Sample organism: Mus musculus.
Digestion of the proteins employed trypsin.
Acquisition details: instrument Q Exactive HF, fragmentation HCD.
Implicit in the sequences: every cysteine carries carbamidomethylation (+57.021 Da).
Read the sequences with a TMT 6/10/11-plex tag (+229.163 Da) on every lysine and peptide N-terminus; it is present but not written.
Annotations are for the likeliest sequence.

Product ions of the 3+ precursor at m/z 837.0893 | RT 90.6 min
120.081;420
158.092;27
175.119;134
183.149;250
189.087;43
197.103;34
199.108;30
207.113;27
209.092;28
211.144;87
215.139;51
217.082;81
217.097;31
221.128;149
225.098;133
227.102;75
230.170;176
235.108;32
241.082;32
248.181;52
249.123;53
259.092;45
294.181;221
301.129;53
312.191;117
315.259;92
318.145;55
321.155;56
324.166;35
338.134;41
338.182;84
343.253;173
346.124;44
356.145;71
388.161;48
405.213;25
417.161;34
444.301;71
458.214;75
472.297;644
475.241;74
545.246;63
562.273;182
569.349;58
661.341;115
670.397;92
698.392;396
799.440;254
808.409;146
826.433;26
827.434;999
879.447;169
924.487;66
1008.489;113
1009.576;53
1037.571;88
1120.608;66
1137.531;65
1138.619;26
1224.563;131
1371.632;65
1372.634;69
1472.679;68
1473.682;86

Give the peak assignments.
* 175.119 = y1 +R
* 338.182 = y2 +Y
* 475.241 = y3 +H
* 562.273 = y4 +S
* 661.341 = y5 +V
* 808.409 = y6 +F
* 879.447 = y7 +A
* 1008.489 = y8 +E
* 1137.531 = y9 +E
* 1224.563 = y10 +S
* 1371.632 = y11 +F
* 1472.679 = y12 +T
* 343.253 = b1 +I
* 472.297 = b2 +E
* 569.349 = b3 +P
* 698.392 = b4 +E
* 827.434 = b5 +E
* 924.487 = b6 +P
* 1037.571 = b7 +I
* 1138.619 = b8 +T
* 158.092 = y1-NH3
* 321.155 = y2-NH3
* 458.214 = y3-NH3
* 545.246 = y4-NH3
* 1120.608 = b8-H2O
* 315.259 = a1
* 444.301 = a2
* 670.397 = a4
* 799.440 = a5
* 1009.576 = a7
* 183.149 = int(PI-CO)
* 189.087 = int(SE-CO)
* 197.103 = int(SH-CO)
* 199.108 = int(EP-CO)
* 207.113 = int(FS-CO)
* 209.092 = int(EP-H2O)
* 211.144 = int(PI)
* 215.139 = int(IT)
* 217.082 = int(SE)
* 217.097 = int(FS-H2O)
* 221.128 = int(TF-CO)
* 225.098 = int(SH)
* 227.102 = int(EP)
* 235.108 = int(FS)
* 241.082 = int(EE-H2O)
* 249.123 = int(TF)
* 259.092 = int(EE)
* 294.181 = int(PIT-H2O)
* 301.129 = int(HY)
* 312.191 = int(PIT)
* 324.166 = int(VSH)
* 338.134 = int(EPE-H2O)
* 346.124 = int(SEE)
* 356.145 = int(EPE)
* 388.161 = int(SHY)
* 405.213 = int(AFVS)
* 417.161 = int(SEEA)
* 120.081 = imm F
* 230.170 = tag ion
* 1372.634 = y11 iso1
* 1473.682 = y12 iso1

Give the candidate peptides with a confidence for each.
IEPEEPITFSEEAFVSHYR (high, 99%)